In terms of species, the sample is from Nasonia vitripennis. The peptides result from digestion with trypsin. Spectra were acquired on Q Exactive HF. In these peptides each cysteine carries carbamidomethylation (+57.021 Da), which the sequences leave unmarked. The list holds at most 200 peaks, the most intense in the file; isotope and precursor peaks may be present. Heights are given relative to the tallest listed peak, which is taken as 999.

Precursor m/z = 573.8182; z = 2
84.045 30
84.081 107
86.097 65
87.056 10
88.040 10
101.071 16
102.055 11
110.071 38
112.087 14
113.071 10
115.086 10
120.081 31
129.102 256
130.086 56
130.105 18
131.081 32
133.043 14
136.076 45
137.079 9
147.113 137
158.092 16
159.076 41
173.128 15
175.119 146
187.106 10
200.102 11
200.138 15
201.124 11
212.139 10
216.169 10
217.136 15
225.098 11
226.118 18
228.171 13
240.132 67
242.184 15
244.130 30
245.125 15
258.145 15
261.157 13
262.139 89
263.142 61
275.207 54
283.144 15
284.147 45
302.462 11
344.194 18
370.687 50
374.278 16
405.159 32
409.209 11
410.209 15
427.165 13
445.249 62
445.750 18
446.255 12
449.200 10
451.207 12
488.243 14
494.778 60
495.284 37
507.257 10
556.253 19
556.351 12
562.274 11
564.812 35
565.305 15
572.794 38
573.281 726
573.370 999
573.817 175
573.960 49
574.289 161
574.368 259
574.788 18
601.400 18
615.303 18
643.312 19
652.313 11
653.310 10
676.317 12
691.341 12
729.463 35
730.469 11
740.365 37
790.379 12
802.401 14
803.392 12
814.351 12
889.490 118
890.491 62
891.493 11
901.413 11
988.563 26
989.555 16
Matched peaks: {"147.113": "y1 +K", "275.207": "y2 +K", "374.278": "y3 +V", "601.400": "y5 +NI", "729.463": "y6 +Q", "889.490": "y7 +C", "445.249": "y7++", "988.563": "y8 +V", "494.778": "y8++", "159.076": "b2 +GT", "258.145": "b3 +V", "129.102": "y1-H2O", "130.086": "y1-NH3", "240.132": "b3-H2O", "131.081": "a2", "564.812": "p-H2O++", "565.305": "p-NH3++", "573.817": "p++", "84.045": "immonium Q-NH3", "84.081": "immonium K-NH3", "86.097": "immonium L/I", "87.056": "immonium N", "101.071": "immonium Q", "133.043": "immonium C(cam)", "130.105": "y1-H2O isotope", "445.750": "y7++ isotope", "446.255": "y7++ 2nd isotope", "495.284": "y8++ isotope", "730.469": "y6 isotope", "890.491": "y7 isotope", "891.493": "y7 2nd isotope"}
Best candidate: GTVCQNIVKK
Confidence in the match: 0.99
Close rivals: n/a
Modifications: only the fixed ones
Theoretical neutral mass: 1145.6227 Da
Backbone bonds with an ion: 7 of 9
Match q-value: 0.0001
Stretches of unproven order: G1-T2, N6-I7